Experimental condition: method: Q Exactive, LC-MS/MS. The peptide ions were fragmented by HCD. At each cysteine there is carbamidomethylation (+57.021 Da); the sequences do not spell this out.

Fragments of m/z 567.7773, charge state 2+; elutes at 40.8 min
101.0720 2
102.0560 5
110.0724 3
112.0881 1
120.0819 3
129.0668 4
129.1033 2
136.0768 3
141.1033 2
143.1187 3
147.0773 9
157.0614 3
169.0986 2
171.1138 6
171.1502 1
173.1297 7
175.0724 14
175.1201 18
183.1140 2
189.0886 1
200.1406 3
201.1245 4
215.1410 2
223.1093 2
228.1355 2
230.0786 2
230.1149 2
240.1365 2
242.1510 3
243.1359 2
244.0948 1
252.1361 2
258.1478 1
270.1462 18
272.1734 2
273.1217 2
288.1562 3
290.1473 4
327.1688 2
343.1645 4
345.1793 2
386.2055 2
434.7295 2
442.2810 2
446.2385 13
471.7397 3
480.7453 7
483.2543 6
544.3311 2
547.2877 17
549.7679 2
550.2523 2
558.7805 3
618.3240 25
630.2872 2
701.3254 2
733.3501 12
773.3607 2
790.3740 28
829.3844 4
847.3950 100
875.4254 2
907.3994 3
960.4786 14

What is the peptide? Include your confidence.
SSLGGDATGVDR
Estimated confidence: 0.99

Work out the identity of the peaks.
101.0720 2 n/a
102.0560 5 n/a
110.0724 3 n/a
112.0881 1 R-NH3 immonium
120.0819 3 n/a
129.0668 4 n/a
129.1033 2 n/a
136.0768 3 n/a
141.1033 2 n/a
143.1187 3 int LG-CO
147.0773 9 a2
157.0614 3 b2-H2O
169.0986 2 n/a
171.1138 6 int LG
171.1502 1 n/a
173.1297 7 int SL-CO
175.0724 14 b2
175.1201 18 y1
183.1140 2 int SL-H2O
189.0886 1 n/a
200.1406 3 n/a
201.1245 4 int SL
215.1410 2 n/a
223.1093 2 n/a
228.1355 2 int LGG
230.0786 2 int GGD
230.1149 2 int ATG
240.1365 2 int SLG-H2O
242.1510 3 n/a
243.1359 2 n/a
244.0948 1 int GDA
252.1361 2 n/a
258.1478 1 int SLG
270.1462 18 b3-H2O
272.1734 2 n/a
273.1217 2 y2-NH3
288.1562 3 b3
290.1473 4 y2
327.1688 2 b4-H2O
343.1645 4 int LGGD
345.1793 2 b4
386.2055 2 n/a
434.7295 2 n/a
442.2810 2 n/a
446.2385 13 y4
471.7397 3 y10-H2O²⁺
480.7453 7 y10²⁺
483.2543 6 n/a
544.3311 2 n/a
547.2877 17 y5
549.7679 2 n/a
550.2523 2 n/a
558.7805 3 n/a
618.3240 25 y6
630.2872 2 n/a
701.3254 2 n/a
733.3501 12 y7
773.3607 2 n/a
790.3740 28 y8
829.3844 4 y9-H2O
847.3950 100 y9
875.4254 2 n/a
907.3994 3 n/a
960.4786 14 y10